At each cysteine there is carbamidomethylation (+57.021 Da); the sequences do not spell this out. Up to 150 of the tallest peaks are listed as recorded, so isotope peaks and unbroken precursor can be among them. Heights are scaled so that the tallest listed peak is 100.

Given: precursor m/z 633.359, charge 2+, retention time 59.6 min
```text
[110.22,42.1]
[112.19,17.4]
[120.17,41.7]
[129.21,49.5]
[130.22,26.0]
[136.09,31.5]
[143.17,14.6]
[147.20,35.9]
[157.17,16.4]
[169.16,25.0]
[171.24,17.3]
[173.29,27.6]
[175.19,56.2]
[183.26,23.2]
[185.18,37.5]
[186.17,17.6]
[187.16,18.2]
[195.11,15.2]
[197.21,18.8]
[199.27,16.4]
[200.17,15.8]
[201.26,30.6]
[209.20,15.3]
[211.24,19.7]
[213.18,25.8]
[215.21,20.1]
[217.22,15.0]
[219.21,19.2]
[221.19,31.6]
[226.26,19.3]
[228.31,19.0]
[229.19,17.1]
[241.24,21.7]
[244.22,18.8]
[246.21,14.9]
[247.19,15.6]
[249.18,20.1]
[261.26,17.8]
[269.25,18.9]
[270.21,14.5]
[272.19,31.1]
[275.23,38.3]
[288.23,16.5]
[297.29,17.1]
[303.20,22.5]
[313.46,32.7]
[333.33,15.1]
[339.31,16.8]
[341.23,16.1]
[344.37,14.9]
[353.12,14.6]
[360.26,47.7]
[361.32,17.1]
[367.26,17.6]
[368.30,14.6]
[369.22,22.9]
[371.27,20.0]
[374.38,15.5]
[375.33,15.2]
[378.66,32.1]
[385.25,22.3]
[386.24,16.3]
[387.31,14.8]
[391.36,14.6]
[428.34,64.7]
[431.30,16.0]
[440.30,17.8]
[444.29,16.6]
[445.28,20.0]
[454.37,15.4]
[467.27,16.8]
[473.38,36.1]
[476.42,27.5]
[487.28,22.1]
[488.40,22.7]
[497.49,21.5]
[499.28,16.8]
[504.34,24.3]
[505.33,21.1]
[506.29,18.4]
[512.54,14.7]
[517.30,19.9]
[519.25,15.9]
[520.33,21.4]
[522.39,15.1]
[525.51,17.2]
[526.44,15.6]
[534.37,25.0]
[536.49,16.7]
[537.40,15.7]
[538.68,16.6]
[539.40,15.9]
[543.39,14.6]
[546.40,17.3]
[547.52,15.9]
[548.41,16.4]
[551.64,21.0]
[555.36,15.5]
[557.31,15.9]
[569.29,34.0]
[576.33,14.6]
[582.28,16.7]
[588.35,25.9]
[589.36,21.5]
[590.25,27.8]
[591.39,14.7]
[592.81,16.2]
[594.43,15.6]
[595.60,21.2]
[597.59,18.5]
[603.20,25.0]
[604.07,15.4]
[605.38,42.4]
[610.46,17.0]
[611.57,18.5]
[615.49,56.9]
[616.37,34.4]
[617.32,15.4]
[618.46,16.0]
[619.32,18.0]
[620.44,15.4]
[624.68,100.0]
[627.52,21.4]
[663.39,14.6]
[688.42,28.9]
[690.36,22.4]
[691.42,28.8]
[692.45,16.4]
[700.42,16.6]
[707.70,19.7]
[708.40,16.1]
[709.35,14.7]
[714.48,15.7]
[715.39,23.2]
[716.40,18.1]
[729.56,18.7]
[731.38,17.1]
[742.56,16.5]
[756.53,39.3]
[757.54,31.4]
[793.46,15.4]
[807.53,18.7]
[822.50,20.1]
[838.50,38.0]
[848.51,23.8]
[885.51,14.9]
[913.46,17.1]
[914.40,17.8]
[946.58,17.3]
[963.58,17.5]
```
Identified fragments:
m/z 175.19: y1+
m/z 272.19: y2+
m/z 428.34: y3+
m/z 543.39: y4+
m/z 793.46: y6+
m/z 963.58: y8+
m/z 303.20: b2+
m/z 360.26: b3+
m/z 473.38: b4+
m/z 838.50: b7+
m/z 157.17: y1-H2O+
m/z 275.23: a2+
m/z 624.68: precursor-H2O++
m/z 110.22: immonium H
m/z 136.09: immonium Y
m/z 361.32: b3+ M+1
Top hit: [Delta:H(2)C(2)]-YLGLIHDRPR - probable
Modified residues: an acetaldehyde adduct on the N-terminus; Monoisotopic mass: 1264.7040 Da; Intensity explained: 18%; Bond coverage: 7 of 9; Precursor neutral mass: 1264.703 Da; Residues whose order the peaks leave open: Y1-L2, I5-H6

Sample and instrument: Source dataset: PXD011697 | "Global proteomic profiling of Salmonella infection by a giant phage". This sample is of Salmonella phage SPN3US origin. Sample details: material: cells; medium: M9CA medium with glucose. Digestion enzyme: trypsin. The instrument used was Orbitrap Fusion Lumos. Fragments were measured at unit resolution, so match them within 0.5 m/z.